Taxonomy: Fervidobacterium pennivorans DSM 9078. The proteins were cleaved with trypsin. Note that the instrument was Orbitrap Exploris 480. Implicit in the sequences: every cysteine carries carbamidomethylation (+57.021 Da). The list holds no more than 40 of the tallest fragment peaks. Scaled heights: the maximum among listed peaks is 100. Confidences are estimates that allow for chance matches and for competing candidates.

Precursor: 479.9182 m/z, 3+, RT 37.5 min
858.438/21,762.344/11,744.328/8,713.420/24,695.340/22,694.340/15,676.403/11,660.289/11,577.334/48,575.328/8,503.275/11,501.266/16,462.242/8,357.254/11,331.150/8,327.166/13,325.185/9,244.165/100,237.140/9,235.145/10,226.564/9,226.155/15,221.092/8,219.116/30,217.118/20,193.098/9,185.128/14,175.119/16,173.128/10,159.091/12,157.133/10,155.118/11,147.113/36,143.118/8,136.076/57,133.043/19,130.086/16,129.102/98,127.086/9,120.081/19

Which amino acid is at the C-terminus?
Lysine (K).

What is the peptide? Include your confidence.
TDKGVCTVGYLPK, very strong

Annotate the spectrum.
y1-H2O = 129.102 | y1-NH3 = 130.086 | imm(C(cam)) = 133.043 | imm(Y) = 136.076 | y1 = 147.113 | GY-CO internal = 193.098 | GY internal = 221.092 | y2-H2O = 226.155 | y2 = 244.165 | b3-H2O = 327.166 | b6++ = 331.150 | b5 = 501.266 | y5 = 577.334 | y6 = 676.403 | b7-H2O = 744.328 | b7 = 762.344

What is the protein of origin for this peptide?
Pyruvate formate lyase activating protein-like uncharacterized Fe-S protein (Ferpe_1937, H9UEP3), residues 24 to 36.

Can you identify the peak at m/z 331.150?
For m/z 331.150, the assignment is b6++: the first 6 residues (TDKGVC), charge 2+.